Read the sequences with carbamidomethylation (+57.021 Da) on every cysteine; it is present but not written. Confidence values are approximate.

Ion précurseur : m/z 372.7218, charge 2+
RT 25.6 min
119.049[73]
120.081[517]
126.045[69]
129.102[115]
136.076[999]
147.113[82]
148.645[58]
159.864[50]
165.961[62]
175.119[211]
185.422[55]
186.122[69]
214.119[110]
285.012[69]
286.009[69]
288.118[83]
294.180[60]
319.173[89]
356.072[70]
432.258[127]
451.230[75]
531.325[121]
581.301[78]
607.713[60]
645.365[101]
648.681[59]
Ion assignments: y1+ = 175.119, y3+ = 319.173, y4+ = 432.258, y5+ = 531.325, y6+ = 645.365, b2+ = 214.119, a2+ = 186.122
Interpretation: VNVLSGR (confident, 99%)
Error: +0.1 ppm
Explained intensity: 23%
Backbone bonds with an ion: 5 of 6
Protein: NAD-dependent dehydratase (BKP66_08810, A0AAP7N7X7)
Observed mass: 743.429 Da

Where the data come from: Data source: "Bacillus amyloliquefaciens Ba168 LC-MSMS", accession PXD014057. The sample under study is from Bacillus amyloliquefaciens. The protease here was trypsin. Instrument: Q Exactive.